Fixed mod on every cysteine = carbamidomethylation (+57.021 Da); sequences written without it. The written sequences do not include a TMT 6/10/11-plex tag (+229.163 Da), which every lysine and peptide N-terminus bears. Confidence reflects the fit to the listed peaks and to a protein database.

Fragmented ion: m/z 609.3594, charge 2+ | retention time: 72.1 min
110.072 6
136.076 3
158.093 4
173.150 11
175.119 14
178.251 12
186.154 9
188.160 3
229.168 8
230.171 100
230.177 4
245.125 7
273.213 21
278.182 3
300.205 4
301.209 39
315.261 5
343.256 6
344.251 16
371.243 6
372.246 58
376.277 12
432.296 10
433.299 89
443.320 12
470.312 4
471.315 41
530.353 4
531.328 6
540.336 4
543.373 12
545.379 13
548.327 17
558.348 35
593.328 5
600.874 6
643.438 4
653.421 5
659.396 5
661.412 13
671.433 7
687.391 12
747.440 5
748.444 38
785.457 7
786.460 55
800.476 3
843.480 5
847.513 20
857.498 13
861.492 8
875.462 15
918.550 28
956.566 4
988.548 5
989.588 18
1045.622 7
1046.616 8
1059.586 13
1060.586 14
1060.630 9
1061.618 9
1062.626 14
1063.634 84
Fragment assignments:
158.093	y1-NH3
175.119	y1
230.171	cleaved tag
245.125	y2-NH3
315.261	a1
343.256	b1
530.353	a3
531.328	y5
540.336	b3-H2O
558.348	b3
659.396	a4
687.391	b4
800.476	b5
857.498	b6
875.462	y8
956.566	b7
Peptide call: ISQELGVSR (0.90)
Elemental formula: C49[13C]4H93N14[15N]O17; Precursor mass error: +5.3 ppm; Matched intensity: 23%; Bond coverage: 7 of 8; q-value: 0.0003; Protein match: Transcriptional regulator, GntR family (Dhaf_0297, B8G0U5); Residues: 38-46

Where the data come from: The sample was obtained from Desulfitobacterium hafniense DCB-2. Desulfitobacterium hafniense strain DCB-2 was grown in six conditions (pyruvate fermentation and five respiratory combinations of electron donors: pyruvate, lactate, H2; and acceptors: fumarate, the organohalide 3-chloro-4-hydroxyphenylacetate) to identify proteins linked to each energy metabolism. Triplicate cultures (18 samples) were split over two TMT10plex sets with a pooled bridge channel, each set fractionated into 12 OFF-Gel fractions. Sample conditions: strain: DCB-2; material: cells; extract: OFF-Gel peptide fraction; fraction: 03. The protease here was trypsin. Acquired on Orbitrap Fusion Lumos with HCD.